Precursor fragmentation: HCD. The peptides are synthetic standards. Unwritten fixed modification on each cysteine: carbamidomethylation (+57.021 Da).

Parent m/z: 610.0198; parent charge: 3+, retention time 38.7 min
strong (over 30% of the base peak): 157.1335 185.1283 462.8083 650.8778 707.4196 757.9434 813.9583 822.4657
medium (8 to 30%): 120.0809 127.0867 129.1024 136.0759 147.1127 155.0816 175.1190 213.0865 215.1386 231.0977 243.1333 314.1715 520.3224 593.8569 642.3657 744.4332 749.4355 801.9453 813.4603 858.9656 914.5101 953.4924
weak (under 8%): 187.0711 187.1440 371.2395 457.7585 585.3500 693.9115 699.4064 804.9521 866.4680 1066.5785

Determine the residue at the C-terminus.
Arginine (R).

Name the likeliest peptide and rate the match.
{"ALETLNFDVIKGRPVR": "99%"}

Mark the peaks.
imm. F	120.0809
a2	157.1335
y1	175.1190
b2	185.1283
internal-TL-CO	187.1440
internal-ET-H2O	213.0865
internal-TL	215.1386
internal-ET	231.0977
internal-LE	243.1333
b3	314.1715
y3	371.2395
y8(2+)	462.8083
y9(2+)	520.3224
y10(2+)	593.8569
y11(2+)	650.8778
y12(2+)	707.4196
y13-NH3(2+)	749.4355
y13(2+)	757.9434
y14-H2O(2+)	813.4603
y14-NH3(2+)	813.9583
y14(2+)	822.4657

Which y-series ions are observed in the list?
y1, y3, y8, y9, y10, y11, y12, y13 and y14.

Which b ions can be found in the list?
b2 and b3.

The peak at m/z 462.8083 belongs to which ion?
m/z 462.8083 represents y8(2+), namely the last 8 residues (VIKGRPVR), charge 2+.